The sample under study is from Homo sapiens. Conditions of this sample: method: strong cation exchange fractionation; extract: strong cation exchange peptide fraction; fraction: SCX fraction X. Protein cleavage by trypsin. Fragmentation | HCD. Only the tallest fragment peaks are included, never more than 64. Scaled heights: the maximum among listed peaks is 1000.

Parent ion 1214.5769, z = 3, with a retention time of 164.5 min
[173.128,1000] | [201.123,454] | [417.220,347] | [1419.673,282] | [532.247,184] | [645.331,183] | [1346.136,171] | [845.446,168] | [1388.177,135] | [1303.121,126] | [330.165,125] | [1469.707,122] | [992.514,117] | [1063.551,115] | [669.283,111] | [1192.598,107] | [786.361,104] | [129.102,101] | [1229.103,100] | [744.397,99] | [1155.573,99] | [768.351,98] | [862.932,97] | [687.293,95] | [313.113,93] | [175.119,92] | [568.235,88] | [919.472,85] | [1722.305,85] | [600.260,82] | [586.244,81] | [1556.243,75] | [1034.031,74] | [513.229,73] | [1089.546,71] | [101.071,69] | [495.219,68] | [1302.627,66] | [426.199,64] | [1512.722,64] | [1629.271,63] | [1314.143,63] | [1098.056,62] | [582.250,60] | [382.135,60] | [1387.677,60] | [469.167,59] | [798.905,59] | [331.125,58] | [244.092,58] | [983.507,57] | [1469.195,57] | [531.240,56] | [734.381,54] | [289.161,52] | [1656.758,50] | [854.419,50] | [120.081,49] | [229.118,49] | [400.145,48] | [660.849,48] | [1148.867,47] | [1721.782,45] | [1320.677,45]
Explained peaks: [(101.07, "immonium Q"), (120.08, "immonium F"), (173.13, "a2"), (175.12, "y1"), (201.12, "b2"), (229.12, "int VE"), (244.09, "int DQ"), (289.16, "y2"), (330.17, "b3"), (331.13, "int EGGS"), (417.22, "y3"), (426.20, "b5-H2O"), (513.23, "b6-H2O"), (531.24, "b6"), (532.25, "y4"), (600.26, "b7-H2O"), (645.33, "y5"), (660.85, "y11(2+)"), (687.29, "b8-H2O"), (734.38, "y12(2+)"), (744.40, "y6"), (786.36, "b9-H2O"), (798.91, "y13(2+)"), (845.45, "y7"), (854.42, "y14-NH3(2+)"), (862.93, "y14(2+)"), (919.47, "y15(2+)"), (983.51, "y16(2+)"), (992.51, "y8"), (1034.03, "y17(2+)"), (1063.55, "y9"), (1089.55, "y18-NH3(2+)"), (1098.06, "y18(2+)"), (1155.57, "y19(2+)"), (1192.60, "y10"), (1229.10, "y20(2+)"), (1302.63, "y21(2+)"), (1303.12, "y21(2+) iso1"), (1314.14, "y22-CH4SO(2+)"), (1320.68, "y11"), (1346.14, "y22(2+)"), (1387.68, "y23-CH4SO(2+)"), (1388.18, "y23-CH4SO(2+) iso1"), (1419.67, "y23(2+)"), (1469.20, "y24(2+)"), (1469.71, "y24(2+) iso1"), (1512.72, "y25(2+)"), (1556.24, "y26(2+)")]
Possible peptides: {"TVEGGSSSVFSM(ox)FDQTQIQEFKEAFTVIDQNR": "99%"}
Modifications: oxidation on M12; Chemical formula: C158H241N41O56S; Calculated monoisotopic mass: 3640.6992 Da; Mass error: +2.7 ppm; Matched intensity: 84%; Bond coverage: 28 of 31; Protein: Myosin regulatory light chain 11 (MYL11, Q96A32); Residues: 10-41; Taxon: Homo sapiens; Residues the ladder does not order: T1-V2, G4-S6